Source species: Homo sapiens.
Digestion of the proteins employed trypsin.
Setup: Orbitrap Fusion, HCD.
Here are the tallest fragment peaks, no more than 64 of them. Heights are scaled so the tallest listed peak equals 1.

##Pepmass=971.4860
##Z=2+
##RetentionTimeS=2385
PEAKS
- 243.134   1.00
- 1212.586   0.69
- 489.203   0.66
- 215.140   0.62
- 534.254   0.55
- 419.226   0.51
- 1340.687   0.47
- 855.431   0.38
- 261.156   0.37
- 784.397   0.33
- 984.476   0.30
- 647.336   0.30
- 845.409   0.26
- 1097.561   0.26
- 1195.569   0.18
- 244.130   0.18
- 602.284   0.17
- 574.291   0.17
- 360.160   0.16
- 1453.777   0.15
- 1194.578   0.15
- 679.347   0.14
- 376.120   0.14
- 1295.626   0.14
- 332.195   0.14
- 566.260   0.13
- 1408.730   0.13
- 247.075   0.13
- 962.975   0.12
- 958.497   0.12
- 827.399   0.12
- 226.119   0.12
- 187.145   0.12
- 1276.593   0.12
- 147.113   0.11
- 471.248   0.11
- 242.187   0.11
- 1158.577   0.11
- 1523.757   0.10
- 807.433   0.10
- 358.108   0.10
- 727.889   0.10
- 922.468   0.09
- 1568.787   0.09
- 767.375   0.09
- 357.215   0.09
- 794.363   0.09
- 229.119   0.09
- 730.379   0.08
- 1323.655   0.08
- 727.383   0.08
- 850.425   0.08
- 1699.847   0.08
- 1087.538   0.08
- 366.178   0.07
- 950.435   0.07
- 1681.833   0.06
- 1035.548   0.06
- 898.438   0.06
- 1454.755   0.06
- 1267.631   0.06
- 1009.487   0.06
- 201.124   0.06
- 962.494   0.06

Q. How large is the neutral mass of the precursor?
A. It is 1940.957 Da, since (m/z − 1.00728) × 2 gives that value.

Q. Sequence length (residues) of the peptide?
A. Its length is 17 residues.

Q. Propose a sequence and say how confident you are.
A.
  LEMDLKDLEAHIDSANK [very high]

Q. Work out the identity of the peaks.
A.
243.134,b2
1212.586,y11
489.203,b4
215.140,a2
534.254,y5
419.226,y4
1340.687,y12
855.431,y8
261.156,y2
784.397,y7
984.476,y9
647.336,y6
845.409,b7
1097.561,y10
1195.569,y11-17
244.130,y2-17
602.284,b5
574.291,a5
360.160,int. MDL
1453.777,y13
1194.578,y11-18
376.120,int. EMD
1295.626,b11
332.195,y3
1408.730,b12
247.075,int. MD
962.975,prec-17^2
958.497,b8
827.399,b7-18
147.113,y1
242.187,int. LK
1158.577,b10
1523.757,b13
358.108,int. EMD-18
727.889,y13^2+i
1568.787,y14
767.375,y7-17
357.215,int. DLK
229.119,int. DL
730.379,b6
1323.655,y12-17
727.383,y13^2
850.425,y15^2
1699.847,y15
1087.538,b9
366.178,int. HID
1681.833,b15
898.438,b16^2
1267.631,a11
201.124,int. DL-28
962.494,prec-18^2

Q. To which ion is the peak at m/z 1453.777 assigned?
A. m/z 1453.777 = y13; the last 13 residues (LKDLEAHIDSANK), charge 1+.

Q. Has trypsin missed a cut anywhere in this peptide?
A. Count: 1. Location: after K6.